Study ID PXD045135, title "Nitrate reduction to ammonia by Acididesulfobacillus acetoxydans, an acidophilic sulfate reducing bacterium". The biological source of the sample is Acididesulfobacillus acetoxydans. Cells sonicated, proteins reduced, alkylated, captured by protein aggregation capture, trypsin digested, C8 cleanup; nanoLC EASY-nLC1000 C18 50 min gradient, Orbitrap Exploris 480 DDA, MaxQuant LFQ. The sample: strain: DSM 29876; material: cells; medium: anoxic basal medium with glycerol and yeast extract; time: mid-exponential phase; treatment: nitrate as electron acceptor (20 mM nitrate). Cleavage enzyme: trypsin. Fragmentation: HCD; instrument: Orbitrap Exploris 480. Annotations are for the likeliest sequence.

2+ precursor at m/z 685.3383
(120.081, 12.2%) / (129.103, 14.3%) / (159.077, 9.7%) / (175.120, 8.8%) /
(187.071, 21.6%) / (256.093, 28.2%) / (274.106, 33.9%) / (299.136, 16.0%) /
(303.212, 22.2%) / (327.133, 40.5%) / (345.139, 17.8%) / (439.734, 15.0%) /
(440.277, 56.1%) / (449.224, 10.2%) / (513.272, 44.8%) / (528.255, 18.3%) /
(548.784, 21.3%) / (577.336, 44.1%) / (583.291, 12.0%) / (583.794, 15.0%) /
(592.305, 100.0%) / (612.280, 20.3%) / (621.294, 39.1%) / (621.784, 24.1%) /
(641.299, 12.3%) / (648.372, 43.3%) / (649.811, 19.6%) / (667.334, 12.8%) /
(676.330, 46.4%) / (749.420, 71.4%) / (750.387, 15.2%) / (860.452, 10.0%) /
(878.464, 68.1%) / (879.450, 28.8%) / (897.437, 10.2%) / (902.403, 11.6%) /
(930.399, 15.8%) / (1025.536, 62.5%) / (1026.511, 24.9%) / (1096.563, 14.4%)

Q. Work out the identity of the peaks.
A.
| m/z | ion |
|---|---|
| 303.212 | y2 +RK |
| 440.277 | y3 +H |
| 577.336 | y4 +H |
| 648.372 | y5 +A |
| 749.420 | y6 +T |
| 878.464 | y7 +E |
| 439.734 | y7++ |
| 1025.536 | y8 +F |
| 513.272 | y8++ |
| 1096.563 | y9 +A |
| 548.784 | y9++ |
| 592.305 | y10++ +S |
| 649.811 | y11++ +D |
| 187.071 | b2 +AD |
| 274.106 | b3 +S |
| 345.139 | b4 +A |
| 930.399 | b9 |
| 612.280 | b11++ +HR |
| 129.103 | y1-H2O |
| 860.452 | y7-H2O |
| 583.291 | y10-H2O++ |
| 583.794 | y10-NH3++ |
| 641.299 | y11-NH3++ |
| 256.093 | b3-H2O |
| 327.133 | b4-H2O |
| 159.077 | a2 |
| 902.403 | a9 |
| 676.330 | prec-H2O++ |
| 120.081 | F immonium |

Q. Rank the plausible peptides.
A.
1) ADSAFETAHHRK [99%]